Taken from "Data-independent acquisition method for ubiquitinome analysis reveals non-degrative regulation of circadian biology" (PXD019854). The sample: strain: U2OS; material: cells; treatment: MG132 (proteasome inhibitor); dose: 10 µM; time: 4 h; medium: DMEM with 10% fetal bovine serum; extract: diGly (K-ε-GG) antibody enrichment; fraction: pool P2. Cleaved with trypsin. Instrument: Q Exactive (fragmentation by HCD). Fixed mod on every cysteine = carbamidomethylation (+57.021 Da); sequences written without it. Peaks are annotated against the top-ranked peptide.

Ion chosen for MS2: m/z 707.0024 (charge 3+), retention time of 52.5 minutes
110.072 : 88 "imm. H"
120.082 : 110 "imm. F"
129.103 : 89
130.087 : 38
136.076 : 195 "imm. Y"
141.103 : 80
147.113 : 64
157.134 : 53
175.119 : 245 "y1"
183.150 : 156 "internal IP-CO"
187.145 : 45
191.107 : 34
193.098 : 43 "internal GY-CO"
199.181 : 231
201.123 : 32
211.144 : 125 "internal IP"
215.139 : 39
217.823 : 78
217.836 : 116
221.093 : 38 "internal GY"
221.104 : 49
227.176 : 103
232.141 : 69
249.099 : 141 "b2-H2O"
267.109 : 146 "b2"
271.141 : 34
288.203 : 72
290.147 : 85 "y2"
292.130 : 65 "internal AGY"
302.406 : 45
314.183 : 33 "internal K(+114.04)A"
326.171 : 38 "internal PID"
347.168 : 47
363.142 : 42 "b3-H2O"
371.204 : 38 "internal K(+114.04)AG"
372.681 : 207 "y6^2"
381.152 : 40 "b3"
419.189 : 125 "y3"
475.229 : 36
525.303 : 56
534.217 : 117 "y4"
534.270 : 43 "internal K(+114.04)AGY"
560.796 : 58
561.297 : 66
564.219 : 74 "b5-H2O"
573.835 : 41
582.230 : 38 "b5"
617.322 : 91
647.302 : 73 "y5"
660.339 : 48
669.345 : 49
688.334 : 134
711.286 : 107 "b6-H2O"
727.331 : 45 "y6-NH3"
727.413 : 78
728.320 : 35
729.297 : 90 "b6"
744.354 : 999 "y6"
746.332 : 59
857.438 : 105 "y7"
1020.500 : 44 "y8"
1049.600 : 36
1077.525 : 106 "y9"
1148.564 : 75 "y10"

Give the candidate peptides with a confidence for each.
{"EHNSNFK(+114.04)AGYIPIDEDR": "99%"}

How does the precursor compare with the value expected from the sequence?
The expected m/z is 706.9995, making the error +4.1 ppm.

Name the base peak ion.
The peak at m/z 744.354 is y6: the last 6 residues (PIDEDR), charge 1+.

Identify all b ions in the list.
b2, b3, b5 and b6.

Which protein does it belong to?
Beta-sarcoglycan (SGCB, Q16585), residues 35 to 51.